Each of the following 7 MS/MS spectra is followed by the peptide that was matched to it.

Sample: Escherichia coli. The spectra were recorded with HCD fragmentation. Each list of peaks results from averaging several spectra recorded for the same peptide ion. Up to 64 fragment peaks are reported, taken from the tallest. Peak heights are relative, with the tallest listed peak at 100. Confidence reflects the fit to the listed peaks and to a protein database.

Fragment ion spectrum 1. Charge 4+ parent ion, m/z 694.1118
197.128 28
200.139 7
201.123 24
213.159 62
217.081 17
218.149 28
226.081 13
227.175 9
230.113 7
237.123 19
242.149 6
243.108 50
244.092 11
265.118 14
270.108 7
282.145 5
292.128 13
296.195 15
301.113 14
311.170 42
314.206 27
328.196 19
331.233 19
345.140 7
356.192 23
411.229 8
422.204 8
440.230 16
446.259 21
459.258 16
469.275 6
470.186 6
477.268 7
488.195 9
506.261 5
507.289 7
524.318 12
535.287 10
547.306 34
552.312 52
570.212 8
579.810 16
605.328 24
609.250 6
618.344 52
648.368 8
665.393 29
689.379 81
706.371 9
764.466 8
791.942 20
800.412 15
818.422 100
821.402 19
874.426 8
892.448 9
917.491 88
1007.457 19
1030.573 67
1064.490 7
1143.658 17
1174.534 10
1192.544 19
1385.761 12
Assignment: LVTYQTDAN[Deamidated]GQPVNQILVEAATDIAK
Reliability: very high
Interpreted peaks:
mz,ion
197.128,internal-PV
200.139,y2-H2O
201.123,y2-NH3
213.159,b2
217.081,internal-TD
218.149,y2
227.175,internal-IL
230.113,internal-QT
237.123,internal-TY-CO
242.149,internal-QI
243.108,internal-NQ
244.092,internal-AN[Deamidated]G
265.118,internal-TY
292.128,internal-YQ
296.195,b3-H2O
301.113,internal-N[Deamidated]GQ
311.170,internal-PVN
314.206,b3
331.233,y3
345.140,internal-QTD
356.192,internal-NQI
446.259,y4
469.275,internal-NQIL
477.268,b4
547.306,y5
552.312,internal-PVNQI
605.328,b5
618.344,y6
665.393,internal-PVNQIL
689.379,y7
706.371,b6
800.412,y8-H2O
818.422,y8
821.402,b7
874.426,b8-H2O
917.491,y9
1007.457,b9
1030.573,y10
1064.490,b10
1143.658,y11
1174.534,b11-H2O
1192.544,b11
1385.761,y13

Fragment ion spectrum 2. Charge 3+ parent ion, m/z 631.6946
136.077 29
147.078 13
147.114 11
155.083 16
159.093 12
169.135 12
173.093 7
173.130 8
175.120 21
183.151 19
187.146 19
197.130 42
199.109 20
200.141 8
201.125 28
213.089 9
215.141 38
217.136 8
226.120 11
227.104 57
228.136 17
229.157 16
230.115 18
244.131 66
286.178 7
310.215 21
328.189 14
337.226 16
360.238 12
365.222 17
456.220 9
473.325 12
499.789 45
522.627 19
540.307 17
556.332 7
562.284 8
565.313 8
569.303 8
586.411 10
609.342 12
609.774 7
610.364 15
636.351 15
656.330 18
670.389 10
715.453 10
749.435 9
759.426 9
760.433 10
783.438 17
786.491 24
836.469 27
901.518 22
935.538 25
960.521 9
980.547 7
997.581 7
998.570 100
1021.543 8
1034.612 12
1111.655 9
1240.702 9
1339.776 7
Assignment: LTIPEVELPN[Deamidated]AELLGKR
Reliability: very high
Interpreted peaks:
mz,ion
175.120,y1
187.146,a2
197.130,b2-H2O
215.141,b2
310.215,b3-H2O
360.238,y3
473.325,y4
499.789,y9++
522.627,y14+++
556.332,y10++
586.411,y5
670.389,y12++
715.453,y6
783.438,y14++
786.491,y7
901.518,y8
998.570,y9
1111.655,y10
1240.702,y11
1339.776,y12

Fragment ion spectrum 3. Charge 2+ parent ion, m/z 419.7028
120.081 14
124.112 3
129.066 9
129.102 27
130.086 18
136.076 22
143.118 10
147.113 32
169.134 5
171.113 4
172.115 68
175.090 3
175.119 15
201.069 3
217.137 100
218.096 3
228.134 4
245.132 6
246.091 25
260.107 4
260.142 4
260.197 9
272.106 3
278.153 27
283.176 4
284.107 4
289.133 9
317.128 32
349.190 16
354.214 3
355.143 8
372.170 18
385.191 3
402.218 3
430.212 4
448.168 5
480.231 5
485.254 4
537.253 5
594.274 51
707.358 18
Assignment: MLGGMAMK
Reliability: very high
Interpreted peaks:
mz,ion
129.102,y1-H2O
130.086,y1-NH3
143.118,internal-LG-CO
147.113,y1
171.113,internal-LG
217.137,a2
228.134,internal-LGG
245.132,b2
246.091,internal-GGM
260.107,internal-GMA
260.142,y2-H2O
278.153,y2
317.128,internal-GGMA
349.190,y3
480.231,y4
537.253,y5
594.274,y6
707.358,y7

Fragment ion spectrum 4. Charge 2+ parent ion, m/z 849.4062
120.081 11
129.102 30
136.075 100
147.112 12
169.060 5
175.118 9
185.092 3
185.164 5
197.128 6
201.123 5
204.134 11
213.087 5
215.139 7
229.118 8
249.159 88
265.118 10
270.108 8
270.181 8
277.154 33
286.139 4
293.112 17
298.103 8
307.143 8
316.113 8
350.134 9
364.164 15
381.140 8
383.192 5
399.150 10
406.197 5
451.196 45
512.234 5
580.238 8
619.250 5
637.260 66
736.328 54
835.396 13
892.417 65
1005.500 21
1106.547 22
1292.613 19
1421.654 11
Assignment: LYEGETLGVVGESGCGK
Reliability: very high
Interpreted peaks:
mz,ion
129.102,y1-H2O
136.075,imm. Y
147.112,y1
197.128,internal-TL-H2O
204.134,y2
215.139,internal-TL
249.159,a2
265.118,internal-YE-CO
270.181,internal-LGV
277.154,b2
286.139,internal-VGE
293.112,internal-YE
298.103,internal-EGE-H2O
307.143,y3
316.113,internal-EGE
350.134,internal-YEG
364.164,y4
406.197,b3
451.196,y5
580.238,y6
619.250,y7-H2O
637.260,y7
736.328,y8
835.396,y9
892.417,y10
1005.500,y11
1106.547,y12
1292.613,y14
1421.654,y15

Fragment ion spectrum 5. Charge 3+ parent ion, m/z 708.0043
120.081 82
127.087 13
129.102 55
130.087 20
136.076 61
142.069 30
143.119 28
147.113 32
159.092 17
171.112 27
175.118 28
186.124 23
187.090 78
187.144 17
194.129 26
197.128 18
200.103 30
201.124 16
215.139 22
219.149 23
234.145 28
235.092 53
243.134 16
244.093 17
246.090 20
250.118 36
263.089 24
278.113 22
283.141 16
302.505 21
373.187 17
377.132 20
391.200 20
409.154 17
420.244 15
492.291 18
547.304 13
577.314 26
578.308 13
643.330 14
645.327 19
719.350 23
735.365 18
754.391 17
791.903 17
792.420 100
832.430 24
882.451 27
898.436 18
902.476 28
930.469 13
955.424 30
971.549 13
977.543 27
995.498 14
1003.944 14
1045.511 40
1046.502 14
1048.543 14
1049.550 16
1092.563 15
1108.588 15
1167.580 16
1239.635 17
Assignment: MMNYLTEFDGKPFQSVSK
Reliability: very high
Interpreted peaks:
mz,ion
120.081,imm. F
129.102,y1-H2O
130.087,y1-NH3
136.076,imm. Y
147.113,y1
234.145,y2
235.092,a2
263.089,b2
373.187,internal-PFQ
377.132,b3
391.200,internal-NYL
409.154,internal-MNY
420.244,y4
735.365,y13++
791.903,y14++
792.420,y7
930.469,y16++
977.543,y9
1092.563,y10
1239.635,y11

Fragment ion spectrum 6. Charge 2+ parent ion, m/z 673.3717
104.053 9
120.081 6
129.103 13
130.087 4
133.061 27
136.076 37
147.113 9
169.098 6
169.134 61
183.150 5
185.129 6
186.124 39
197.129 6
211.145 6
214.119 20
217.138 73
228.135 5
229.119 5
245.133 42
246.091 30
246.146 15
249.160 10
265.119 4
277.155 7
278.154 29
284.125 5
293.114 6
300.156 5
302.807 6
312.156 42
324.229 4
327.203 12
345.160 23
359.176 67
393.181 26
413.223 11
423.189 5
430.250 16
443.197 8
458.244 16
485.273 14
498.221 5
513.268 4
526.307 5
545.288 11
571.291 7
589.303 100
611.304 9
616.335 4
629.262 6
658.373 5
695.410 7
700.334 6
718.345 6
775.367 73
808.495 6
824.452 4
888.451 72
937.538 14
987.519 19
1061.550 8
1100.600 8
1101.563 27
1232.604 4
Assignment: LNKEPIIEYLN
Reliability: high
Interpreted peaks:
mz,ion
133.061,y1
136.076,imm. Y
228.135,b2
229.119,y2-NH3
246.146,y2
485.273,b4
695.410,b6
808.495,b7
937.538,b8
1100.600,b9

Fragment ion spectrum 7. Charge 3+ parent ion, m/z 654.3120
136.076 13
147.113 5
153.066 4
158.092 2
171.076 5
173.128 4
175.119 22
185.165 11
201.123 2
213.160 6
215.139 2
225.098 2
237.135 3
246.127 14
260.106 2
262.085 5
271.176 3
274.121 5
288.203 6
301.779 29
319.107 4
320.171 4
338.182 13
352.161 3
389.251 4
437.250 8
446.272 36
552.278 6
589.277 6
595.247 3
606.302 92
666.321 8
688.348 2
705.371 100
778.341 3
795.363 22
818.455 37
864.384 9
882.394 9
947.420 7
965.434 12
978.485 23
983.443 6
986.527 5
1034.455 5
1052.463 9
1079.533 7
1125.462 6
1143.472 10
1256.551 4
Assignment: LSHVDNESTC[Carbamidomethyl]IVC[Carbamidomethyl]GTLR
Reliability: very high
Interpreted peaks:
mz,ion
158.092,y1-NH3
173.128,a2
175.119,y1
185.165,internal-IV-CO
201.123,b2
213.160,internal-IV
215.139,internal-TL
225.098,internal-SH
237.135,internal-HV
246.127,internal-C[Carbamidomethyl]I-CO
260.106,internal-VC[Carbamidomethyl]
262.085,internal-TC[Carbamidomethyl]
271.176,y2-NH3
274.121,internal-C[Carbamidomethyl]I
288.203,y2
319.107,internal-C[Carbamidomethyl]GT
320.171,b3-H2O
338.182,b3
352.161,internal-HVD
389.251,y3
437.250,b4
446.272,y4
552.278,b5
589.277,y5-NH3
606.302,y5
666.321,b6
688.348,y6-NH3
705.371,y6
778.341,b7-NH3
795.363,b7
818.455,y7
864.384,b8-H2O
882.394,b8
965.434,b9-H2O
978.485,y8
983.443,b9
1079.533,y9
1125.462,b10-H2O
1143.472,b10
1256.551,b11